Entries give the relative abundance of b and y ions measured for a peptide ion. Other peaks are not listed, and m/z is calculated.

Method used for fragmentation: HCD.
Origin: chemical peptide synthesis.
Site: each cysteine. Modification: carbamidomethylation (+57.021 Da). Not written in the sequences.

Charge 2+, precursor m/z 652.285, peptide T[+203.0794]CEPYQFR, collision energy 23
mz[322.187] = 8 = y2 / mz[420.206] = 2 = y6^2 / mz[450.246] = 2 = y3 / mz[500.221] = 13 = y7^2
mz[710.362] = 100 = y5 / mz[839.405] = 66 = y6

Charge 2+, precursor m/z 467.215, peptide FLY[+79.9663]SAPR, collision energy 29
mz[175.119] = 4 = y1 / mz[261.160] = 11 = b2 / mz[272.172] = 12 = y2 / mz[343.209] = 5 = y3
mz[393.681] = 28 = y6^2 / mz[430.241] = 23 = y4 / mz[504.189] = 5 = b3 / mz[673.271] = 100 = y5
mz[786.355] = 30 = y6

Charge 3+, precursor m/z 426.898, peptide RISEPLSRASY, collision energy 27
mz[182.081] = 17 = y1 / mz[269.113] = 2 = y2 / mz[270.192] = 6 = b2 / mz[292.164] = 3 = b5^2
mz[357.224] = 13 = b3 / mz[397.214] = 28 = y7^2 / mz[470.272] = 4 = b8^2 / mz[486.267] = 97 = b4
mz[505.791] = 3 = b9^2 / mz[549.307] = 15 = b10^2 / mz[583.283] = 100 = y5 / mz[696.367] = 25 = y6
mz[793.420] = 13 = y7

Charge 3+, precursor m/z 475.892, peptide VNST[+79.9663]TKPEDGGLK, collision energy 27
mz[147.113] = 17 = y1 / mz[214.119] = 23 = b2 / mz[358.185] = 13 = y7^2 / mz[374.240] = 16 = y4
mz[422.232] = 9 = y8^2 / mz[472.756] = 12 = y9^2 / mz[489.267] = 5 = y5 / mz[563.263] = 4 = y10^2
mz[606.779] = 35 = y11^2 / mz[663.800] = 100 = y12^2 / mz[715.362] = 76 = y7 / mz[843.457] = 7 = y8
mz[944.505] = 7 = y9

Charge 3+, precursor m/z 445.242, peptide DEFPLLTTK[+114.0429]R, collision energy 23
mz[175.119] = 3 = y1 / mz[245.077] = 57 = b2 / mz[259.656] = 2 = y3^2 / mz[310.180] = 16 = y4^2
mz[366.722] = 4 = y5^2 / mz[392.145] = 11 = b3 / mz[417.257] = 6 = y2 / mz[423.264] = 2 = y6^2
mz[471.790] = 88 = y7^2 / mz[489.198] = 12 = b4 / mz[518.305] = 24 = y3 / mz[545.324] = 100 = y8^2
mz[602.282] = 14 = b5 / mz[609.846] = 1 = y9^2 / mz[619.352] = 52 = y4 / mz[715.366] = 6 = b6
mz[732.436] = 21 = y5 / mz[845.520] = 6 = y6

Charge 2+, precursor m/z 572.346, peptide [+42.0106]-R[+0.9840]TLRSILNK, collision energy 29
mz[147.113] = 52 = y1 / mz[200.103] = 29 = b1 / mz[261.156] = 65 = y2 / mz[374.240] = 21 = y3
mz[472.798] = 15 = y8^2 / mz[570.336] = 4 = b4 / mz[574.356] = 5 = y5 / mz[657.368] = 5 = b5
mz[730.457] = 6 = y6 / mz[770.452] = 46 = b6 / mz[843.541] = 6 = y7 / mz[883.536] = 100 = b7
mz[944.589] = 47 = y8 / mz[997.579] = 50 = b8

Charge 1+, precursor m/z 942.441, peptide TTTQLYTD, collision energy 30
mz[203.103] = 77 = b2 / mz[235.092] = 33 = y2 / mz[398.156] = 21 = y3 / mz[432.209] = 98 = b4
mz[545.293] = 100 = b5 / mz[708.356] = 9 = b6

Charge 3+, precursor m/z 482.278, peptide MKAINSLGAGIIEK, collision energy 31
mz[147.113] = 15 = y1 / mz[251.665] = 1 = y4^2 / mz[276.155] = 15 = y2 / mz[315.695] = 4 = y6^2
mz[323.173] = 3 = b6^2 / mz[344.205] = 1 = y7^2 / mz[379.715] = 1 = b7^2 / mz[389.239] = 29 = y3
mz[400.747] = 2 = y8^2 / mz[408.226] = 2 = b8^2 / mz[444.264] = 2 = b4 / mz[502.324] = 9 = y4
mz[558.307] = 9 = b5 / mz[559.345] = 55 = y5 / mz[585.339] = 1 = b12^2 / mz[630.382] = 20 = y6
mz[645.339] = 44 = b6 / mz[687.404] = 100 = y7 / mz[758.423] = 6 = b7 / mz[800.488] = 6 = y8
mz[815.444] = 12 = b8 / mz[887.520] = 6 = y9 / mz[943.503] = 4 = b10

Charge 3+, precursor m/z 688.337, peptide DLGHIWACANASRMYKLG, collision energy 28
mz[189.123] = 39 = y2 / mz[229.118] = 10 = b2 / mz[317.218] = 11 = y3 / mz[423.199] = 58 = b4
mz[477.219] = 8 = b8^2 / mz[536.283] = 50 = b5 / mz[569.759] = 8 = b10^2 / mz[635.805] = 14 = y11^2
mz[671.324] = 19 = y12^2 / mz[722.362] = 16 = b6 / mz[726.844] = 16 = b13^2 / mz[764.363] = 100 = y13^2
mz[792.364] = 22 = b14^2 / mz[793.399] = 16 = b7 / mz[820.905] = 64 = y14^2 / mz[854.455] = 11 = y7
mz[873.896] = 36 = b15^2 / mz[917.946] = 27 = y16^2 / mz[925.492] = 11 = y8 / mz[937.943] = 64 = b16^2
mz[1110.572] = 11 = y10

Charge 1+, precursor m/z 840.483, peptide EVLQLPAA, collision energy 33
mz[229.118] = 63 = b2 / mz[258.145] = 95 = y3 / mz[342.202] = 53 = b3 / mz[371.229] = 31 = y4
mz[470.261] = 100 = b4 / mz[583.345] = 32 = b5

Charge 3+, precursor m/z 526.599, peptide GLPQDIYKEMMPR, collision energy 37
mz[171.113] = 27 = b2 / mz[175.119] = 48 = y1 / mz[272.172] = 42 = y2 / mz[396.199] = 13 = y6^2
mz[403.212] = 30 = y3 / mz[534.253] = 82 = y4 / mz[591.786] = 13 = y9^2 / mz[655.815] = 11 = y10^2
mz[663.295] = 100 = y5 / mz[704.342] = 34 = y11^2 / mz[791.390] = 62 = y6 / mz[954.454] = 72 = y7
mz[1067.538] = 27 = y8 / mz[1182.565] = 41 = y9 / mz[1310.623] = 6 = y10

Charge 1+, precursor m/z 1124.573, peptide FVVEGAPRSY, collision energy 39
mz[182.081] = 6 = y1 / mz[247.144] = 100 = b2 / mz[269.113] = 9 = y2 / mz[346.213] = 14 = b3
mz[425.214] = 4 = y3 / mz[475.255] = 3 = b4 / mz[522.267] = 34 = y4 / mz[532.277] = 5 = b5
mz[593.304] = 8 = y5 / mz[603.314] = 5 = b6 / mz[650.326] = 55 = y6 / mz[779.368] = 4 = y7
mz[856.468] = 7 = b8 / mz[878.437] = 3 = y8 / mz[977.505] = 5 = y9

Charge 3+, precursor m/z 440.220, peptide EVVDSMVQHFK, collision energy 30
mz[147.113] = 20 = y1 / mz[229.118] = 11 = b2 / mz[294.181] = 37 = y2 / mz[329.687] = 9 = y5^2
mz[395.207] = 30 = y6^2 / mz[431.240] = 46 = y3 / mz[438.723] = 67 = y7^2 / mz[496.237] = 97 = y8^2
mz[545.771] = 30 = y9^2 / mz[559.299] = 46 = y4 / mz[658.367] = 100 = y5 / mz[789.408] = 36 = y6
mz[876.440] = 45 = y7 / mz[991.467] = 31 = y8

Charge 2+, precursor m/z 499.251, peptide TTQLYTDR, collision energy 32
mz[175.119] = 55 = y1 / mz[203.103] = 21 = b2 / mz[277.632] = 8 = y4^2 / mz[290.146] = 7 = y2
mz[331.161] = 6 = b3 / mz[391.194] = 35 = y3 / mz[444.245] = 3 = b4 / mz[554.257] = 100 = y4
mz[667.341] = 94 = y5 / mz[795.400] = 74 = y6 / mz[896.447] = 8 = y7